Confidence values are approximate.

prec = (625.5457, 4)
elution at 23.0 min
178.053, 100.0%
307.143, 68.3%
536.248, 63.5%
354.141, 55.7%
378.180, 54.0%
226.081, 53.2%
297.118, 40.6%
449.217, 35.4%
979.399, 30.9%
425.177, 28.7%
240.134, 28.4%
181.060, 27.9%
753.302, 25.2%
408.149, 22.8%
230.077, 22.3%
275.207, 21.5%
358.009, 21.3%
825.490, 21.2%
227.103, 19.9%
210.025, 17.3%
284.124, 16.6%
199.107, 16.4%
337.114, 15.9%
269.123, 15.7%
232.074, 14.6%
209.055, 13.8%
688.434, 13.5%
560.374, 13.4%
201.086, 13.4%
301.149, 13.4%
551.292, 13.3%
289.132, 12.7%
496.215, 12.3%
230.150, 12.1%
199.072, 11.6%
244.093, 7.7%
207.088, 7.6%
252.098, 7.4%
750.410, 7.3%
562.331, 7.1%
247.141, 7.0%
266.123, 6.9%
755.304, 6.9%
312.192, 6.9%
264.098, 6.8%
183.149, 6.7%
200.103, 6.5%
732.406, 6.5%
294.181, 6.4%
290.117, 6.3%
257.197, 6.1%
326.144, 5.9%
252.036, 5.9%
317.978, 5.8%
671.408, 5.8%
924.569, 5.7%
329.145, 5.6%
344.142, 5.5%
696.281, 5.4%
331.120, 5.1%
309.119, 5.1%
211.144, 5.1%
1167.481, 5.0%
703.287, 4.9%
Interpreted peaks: 307.143 is y2 +C(cam)K | 378.180 is y3 +A | 449.217 is y4 +A | 536.248 is y5 +S | 696.281 is y6 +C(cam) | 753.302 is y7 +G | 979.399 is y9 +PE | 1167.481 is y11 +ST | 244.093 is b2 +EN | 289.132 is y2-H2O | 290.117 is y2-NH3 | 226.081 is b2-H2O | 297.118 is b3-H2O | 354.141 is b4-H2O | 425.177 is b5-H2O | 496.215 is b6-H2O | 183.149 is int(PI-CO) | 199.107 is int(TP) | 200.103 is int(AGA) | 201.086 is int(AE) | 211.144 is int(PI) | 227.103 is int(PE) | 232.074 is int(AC(cam)) | 284.124 is int(PEG) | 294.181 is int(PIT-H2O) | 312.192 is int(PIT) | 326.144 is int(HST) | 329.145 is int(GAAE) | 562.331 is int(PITIH)
Best match: ENAGAAEKPITIHSTPEGC(cam)SAAC(cam)K
Certainty: strong
Could also be: none
Modified residues: carbamidomethylation on C19 and carbamidomethylation on C23; Elemental formula: C102H167N31O38S2; Share of listed intensity explained: 55%; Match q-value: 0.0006; Measured neutral mass: 2498.154 Da; Order taken from the database: E1-N2, A3-H13, S14-T15, P16-E17, C23-K24

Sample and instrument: The analysed material came from Xenopus laevis. Recorded for this sample: material: oocyte lysate, cross-linked, size-exclusion void-volume fractions; time: stage II oocyte. The protease here was trypsin. Which instrument? Q Exactive.